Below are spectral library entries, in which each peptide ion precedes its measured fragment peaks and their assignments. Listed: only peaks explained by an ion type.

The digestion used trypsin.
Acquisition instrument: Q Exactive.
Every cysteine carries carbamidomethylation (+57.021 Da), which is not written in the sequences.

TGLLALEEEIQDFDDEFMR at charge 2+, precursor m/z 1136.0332
120.082 : 39 "Imm-F", 157.134 : 8 "int(LA-CO)",
159.076 : 27 "b2+", 175.119 : 41 "y1+",
185.129 : 18 "int(LA)", 215.140 : 10 "int(LE-CO)",
243.133 : 10 "int(LE)", 272.161 : 100 "b3+",
284.197 : 9 "int(GLL)", 357.249 : 10 "a4+",
385.245 : 10 "b4+", 428.289 : 27 "a5+",
438.276 : 13 "b5-H2O+", 453.229 : 30 "y3+",
456.283 : 24 "b5+", 582.272 : 74 "y4+",
697.296 : 55 "y5+", 959.390 : 61 "y7+",
1074.409 : 53 "y8+", 1184.465 : 22 "y9-H2O+",
1202.489 : 13 "y9+", 1315.558 : 43 "y10+",
1444.620 : 21 "y11+", 1573.654 : 22 "y12+",
1685.645 : 13 "y13-NH3+", 1702.667 : 28 "y13+",
1815.759 : 19 "y14+"
Certainty: 99%

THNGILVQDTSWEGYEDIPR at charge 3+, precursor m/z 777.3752
102.056 : 5 "Imm-E", 110.072 : 18 "Imm-H",
136.076 : 26 "Imm-Y", 159.092 : 82 "Imm-W",
175.119 : 32 "y1+", 199.071 : 5 "int(DT-H2O)",
217.082 : 5 "int(DT)", 228.134 : 7 "int(VQ)",
239.114 : 31 "b2+", 244.093 : 13 "int(QD)",
246.124 : 10 "int(SW-CO)", 252.110 : 5 "int(HN)",
255.146 : 22 "y2-NH3+", 272.173 : 52 "y2+",
274.120 : 6 "int(SW)", 285.156 : 10 "int(NGI)",
353.157 : 7 "b3+", 385.257 : 57 "y3+",
408.141 : 5 "int(YED)", 410.179 : 14 "b4+",
465.163 : 5 "int(GYED)", 495.269 : 16 "a5+",
500.284 : 16 "y4+", 523.265 : 33 "b5+",
619.328 : 6 "b6-NH3+", 629.324 : 16 "y5+",
636.349 : 44 "b6+", 735.417 : 24 "b7+",
792.387 : 12 "y6+", 849.411 : 100 "y7+",
863.467 : 9 "b8+", 960.443 : 12 "y8-H2O+",
978.459 : 65 "y8+", 1164.530 : 15 "y9+",
1251.581 : 8 "y10+"
Certainty: 99%